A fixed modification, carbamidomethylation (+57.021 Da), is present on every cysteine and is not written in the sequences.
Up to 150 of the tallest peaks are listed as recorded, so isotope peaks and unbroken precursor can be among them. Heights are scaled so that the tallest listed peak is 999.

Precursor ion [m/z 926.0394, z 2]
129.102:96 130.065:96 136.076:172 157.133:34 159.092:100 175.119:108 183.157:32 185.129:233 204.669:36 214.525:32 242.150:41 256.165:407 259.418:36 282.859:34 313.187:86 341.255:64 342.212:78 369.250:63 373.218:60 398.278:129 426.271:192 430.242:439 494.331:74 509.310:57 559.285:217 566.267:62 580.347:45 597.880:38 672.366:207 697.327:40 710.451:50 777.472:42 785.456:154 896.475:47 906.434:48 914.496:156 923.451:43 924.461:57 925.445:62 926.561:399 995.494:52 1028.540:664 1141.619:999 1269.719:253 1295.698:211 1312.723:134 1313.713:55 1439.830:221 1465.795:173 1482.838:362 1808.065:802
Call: IAALGLK(carb)LNELLEGPTR, very likely
Monoisotopic mass: 1850.0625 Da
Mass error: +0.9 ppm
Share of listed intensity explained: 64%
Bond coverage: 14 of 16
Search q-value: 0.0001
Species: Pseudomonas aeruginosa
Measured neutral mass: 1850.064 Da
Matched peaks:
mz,ion
157.133,a2+
175.119,y1+
185.129,b2+
242.150,internal ALG
256.165,b3+
313.187,internal AALG
341.255,a4+
342.212,internal GLK(carb)
369.250,b4+
373.218,y3+
398.278,a5+
426.271,b5+
430.242,y4+
559.285,y5+
672.366,y6+
710.451,b7+
785.456,y7+
896.475,y8-H2O+
914.496,y8+
1028.540,y9+
1141.619,y10+
1295.698,y11-NH3+
1312.723,y11+
1465.795,y13-NH3+
1482.838,y13+

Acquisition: Taxonomy: Pseudomonas aeruginosa BWHPSA046. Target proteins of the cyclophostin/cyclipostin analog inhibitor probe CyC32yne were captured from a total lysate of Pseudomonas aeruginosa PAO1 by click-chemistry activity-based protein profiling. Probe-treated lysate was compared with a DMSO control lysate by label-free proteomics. The sample: strain: PAO1; material: total cell lysate; extract: streptavidin enrichment of desthiobiotin-clicked proteins. The protease here was trypsin. Mass spectrometer: Q Exactive Plus. The peak lists were processed by MaxQuant, which moves fragments of known charge to their 1+ m/z.